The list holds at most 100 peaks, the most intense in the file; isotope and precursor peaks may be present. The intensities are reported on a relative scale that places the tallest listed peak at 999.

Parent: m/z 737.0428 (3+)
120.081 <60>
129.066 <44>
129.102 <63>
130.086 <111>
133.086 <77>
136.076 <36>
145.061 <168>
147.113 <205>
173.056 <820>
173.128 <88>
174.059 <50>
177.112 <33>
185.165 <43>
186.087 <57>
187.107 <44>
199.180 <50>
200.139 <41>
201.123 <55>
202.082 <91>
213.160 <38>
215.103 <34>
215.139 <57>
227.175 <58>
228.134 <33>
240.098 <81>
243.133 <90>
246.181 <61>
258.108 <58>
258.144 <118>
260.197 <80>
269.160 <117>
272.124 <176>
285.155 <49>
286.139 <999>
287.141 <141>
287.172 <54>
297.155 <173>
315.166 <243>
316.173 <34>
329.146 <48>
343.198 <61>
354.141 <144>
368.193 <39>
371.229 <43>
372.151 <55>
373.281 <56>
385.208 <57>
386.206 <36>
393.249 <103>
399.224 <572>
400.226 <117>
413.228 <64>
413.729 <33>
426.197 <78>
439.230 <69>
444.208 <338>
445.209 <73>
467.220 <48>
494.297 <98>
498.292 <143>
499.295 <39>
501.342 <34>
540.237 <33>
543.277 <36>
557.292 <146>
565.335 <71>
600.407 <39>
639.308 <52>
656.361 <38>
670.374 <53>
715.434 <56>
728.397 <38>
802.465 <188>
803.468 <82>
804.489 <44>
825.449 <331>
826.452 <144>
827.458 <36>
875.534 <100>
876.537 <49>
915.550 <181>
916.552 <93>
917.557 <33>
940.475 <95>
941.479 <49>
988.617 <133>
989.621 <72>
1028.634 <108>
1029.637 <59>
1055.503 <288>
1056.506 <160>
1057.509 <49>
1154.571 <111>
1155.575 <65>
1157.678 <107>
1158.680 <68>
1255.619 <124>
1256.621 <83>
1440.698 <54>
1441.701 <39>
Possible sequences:
1. [Carbamyl]-EILVGDVGQTVDDPYATFVK, probable
Modified residues: carbamylation on the N-terminus
Precursor error: +5.2 ppm
Intensity explained: 66%
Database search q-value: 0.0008
From protein: Cofilin-1 (CFL1, P23528)
Position in protein: 54-73
Order not shown by the fragments: G5-V7, G8-Q9
Assignments:
| m/z | ion |
|---|---|
| 120.081 | imm. F |
| 129.102 | y(1)-H2O |
| 130.086 | y(1)-NH3 |
| 136.076 | imm. Y |
| 145.061 | a(1) |
| 147.113 | y(1) |
| 173.056 | b(1) |
| 173.128 | int. TV-CO |
| 174.059 | b(1) isotope |
| 185.165 | int. LV-CO |
| 186.087 | int. GQ |
| 187.107 | int. DV-CO |
| 199.180 | int. IL-CO |
| 201.123 | int. TV |
| 213.160 | int. LV |
| 215.103 | int. DV |
| 227.175 | int. IL |
| 246.181 | y(2) |
| 258.144 | a(2) |
| 272.124 | int. VGD |
| 285.155 | int. VGQ |
| 286.139 | b(2) |
| 287.141 | b(2) isotope |
| 329.146 | int. GDVG |
| 371.229 | a(3) |
| 385.208 | int. LVGD |
| 386.206 | int. VGQT |
| 393.249 | y(3) |
| 399.224 | b(3) |
| 400.226 | b(3) isotope |
| 413.228 | y(7)++ |
| 413.729 | y(7)++ isotope |
| 444.208 | int. QTVD |
| 445.209 | int. QTVD isotope |
| 494.297 | y(4) |
| 498.292 | b(4) |
| 499.295 | b(4) isotope |
| 565.335 | y(5) |
| 728.397 | y(6) |
| 825.449 | y(7) |
| 826.452 | y(7) isotope |
| 827.458 | y(7) 2nd isotope |
| 940.475 | y(8) |
| 941.479 | y(8) isotope |
| 1055.503 | y(9) |
| 1056.506 | y(9) isotope |
| 1057.509 | y(9) 2nd isotope |
| 1154.571 | y(10) |
| 1155.575 | y(10) isotope |
| 1255.619 | y(11) |
| 1256.621 | y(11) isotope |
| 1440.698 | y(13) |
| 1441.701 | y(13) isotope |

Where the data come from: The sample was sourced from Homo sapiens. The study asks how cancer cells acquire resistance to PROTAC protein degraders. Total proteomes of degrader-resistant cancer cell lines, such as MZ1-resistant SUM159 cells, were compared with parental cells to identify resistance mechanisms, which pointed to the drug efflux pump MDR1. Recorded for this sample: strain: SUM159; material: cancer cells; resistance: MZ1-resistant; extract: total proteome. The proteins were cleaved with trypsin. Ion dissociation was performed by HCD.